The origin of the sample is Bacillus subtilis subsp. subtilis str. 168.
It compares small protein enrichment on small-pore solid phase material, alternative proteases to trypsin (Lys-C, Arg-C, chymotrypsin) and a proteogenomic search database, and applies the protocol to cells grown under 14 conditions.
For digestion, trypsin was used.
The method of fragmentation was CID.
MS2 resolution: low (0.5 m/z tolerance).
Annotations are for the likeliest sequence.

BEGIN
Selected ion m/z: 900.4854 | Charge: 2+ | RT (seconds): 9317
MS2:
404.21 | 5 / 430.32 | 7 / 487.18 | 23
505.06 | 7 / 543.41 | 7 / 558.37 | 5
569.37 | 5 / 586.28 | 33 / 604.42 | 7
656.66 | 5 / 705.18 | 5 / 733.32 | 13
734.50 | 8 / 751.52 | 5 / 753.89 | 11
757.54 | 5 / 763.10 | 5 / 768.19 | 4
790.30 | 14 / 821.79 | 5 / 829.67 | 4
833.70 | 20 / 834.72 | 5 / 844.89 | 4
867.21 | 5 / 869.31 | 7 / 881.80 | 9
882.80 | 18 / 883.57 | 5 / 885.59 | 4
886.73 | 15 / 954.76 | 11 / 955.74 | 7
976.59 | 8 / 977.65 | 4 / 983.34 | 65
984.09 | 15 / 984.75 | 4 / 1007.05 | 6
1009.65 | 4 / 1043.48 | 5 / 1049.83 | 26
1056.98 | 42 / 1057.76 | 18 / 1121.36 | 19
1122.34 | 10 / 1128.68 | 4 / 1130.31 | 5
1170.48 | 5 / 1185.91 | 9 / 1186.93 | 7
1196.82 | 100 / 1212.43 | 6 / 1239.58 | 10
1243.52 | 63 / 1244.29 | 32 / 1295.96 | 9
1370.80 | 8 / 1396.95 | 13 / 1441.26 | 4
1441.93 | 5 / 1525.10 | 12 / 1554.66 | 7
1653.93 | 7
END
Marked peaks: 430.32 -> y4+, 543.41 -> y5+, 656.66 -> y6+, 757.54 -> y7+, 886.73 -> y8+, 1049.83 -> y9+, 1196.82 -> y10+, 1295.96 -> y11+, 1396.95 -> y12+, 1525.10 -> y13+, 763.10 -> y13++, 404.21 -> b3+, 604.42 -> b5+, 751.52 -> b6+, 1043.48 -> b8+, 1370.80 -> b11+, 1441.93 -> b12+, 1653.93 -> b14+
Peptide matches:
1. [+57.0215]-SMQTVFYETLLALVK, 55%
2. SM[+57.0215]QTVFYETLLALVK, 10%
The site of the modification is ambiguous.
Measured neutral mass: 1798.956 Da